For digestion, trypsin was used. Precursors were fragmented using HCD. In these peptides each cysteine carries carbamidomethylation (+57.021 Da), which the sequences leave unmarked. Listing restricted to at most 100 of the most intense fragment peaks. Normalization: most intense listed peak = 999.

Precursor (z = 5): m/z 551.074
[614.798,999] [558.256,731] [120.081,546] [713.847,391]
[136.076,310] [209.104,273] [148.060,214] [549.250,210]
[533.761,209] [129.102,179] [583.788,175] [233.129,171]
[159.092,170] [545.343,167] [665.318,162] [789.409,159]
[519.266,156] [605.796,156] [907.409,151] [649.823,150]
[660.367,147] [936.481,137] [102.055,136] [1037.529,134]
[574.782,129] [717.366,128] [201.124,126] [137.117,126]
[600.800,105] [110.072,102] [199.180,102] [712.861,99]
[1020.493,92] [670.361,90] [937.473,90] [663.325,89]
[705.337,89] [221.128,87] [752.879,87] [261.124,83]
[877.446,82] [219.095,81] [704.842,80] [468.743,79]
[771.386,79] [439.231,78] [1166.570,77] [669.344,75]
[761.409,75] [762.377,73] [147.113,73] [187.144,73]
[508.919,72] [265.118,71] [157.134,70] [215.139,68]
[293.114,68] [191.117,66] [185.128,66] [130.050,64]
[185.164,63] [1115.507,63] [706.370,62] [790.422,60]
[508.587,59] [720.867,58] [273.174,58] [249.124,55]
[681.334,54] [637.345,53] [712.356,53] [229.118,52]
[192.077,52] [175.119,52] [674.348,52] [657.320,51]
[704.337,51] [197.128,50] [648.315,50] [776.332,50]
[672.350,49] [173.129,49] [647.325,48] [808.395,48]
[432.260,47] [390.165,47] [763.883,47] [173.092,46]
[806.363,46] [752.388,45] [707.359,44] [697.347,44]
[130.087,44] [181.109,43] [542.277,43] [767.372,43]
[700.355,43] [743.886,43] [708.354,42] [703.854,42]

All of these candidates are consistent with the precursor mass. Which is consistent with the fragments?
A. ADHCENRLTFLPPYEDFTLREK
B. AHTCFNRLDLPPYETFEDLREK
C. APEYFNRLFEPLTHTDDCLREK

Option B. b and y ions that find a matching peak: 8 for A, 23 for B and 5 for C.

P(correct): 0.99
Peak labels:
ion	m/z
y1	147.113
y3	432.260
y4	545.343
y4^2	273.174
y5	660.367
y6	789.409
y7	936.481
y7^2	468.743
y8	1037.529
y8^2	519.266
y9	1166.570
y9^2	583.788
y10^2	665.318
y11^2	713.847
y12^2	762.377
y12^3	508.587
y16^3	674.348
y17^3	712.356
b2	209.104
b9	1115.507
b9^2	558.256
b10^2	614.798
b11^2	663.325
y1-H2O	129.102
y1-NH3	130.087
y8-NH3	1020.493
y9-H2O^2	574.782
y11-H2O^2	704.842
y11-NH3^2	705.337
b9-H2O^2	549.250
b10-H2O^2	605.796
a2	181.109
internal LD-CO	201.124
internal TF-CO	221.128
internal LD	229.118
internal PY-CO	233.129
internal TF	249.124
internal PY	261.124
internal YE-CO	265.118
internal YE	293.114
internal PYE	390.165
E immonium	102.055
H immonium	110.072
F immonium	120.081
Y immonium	136.076
y12^3+i	508.919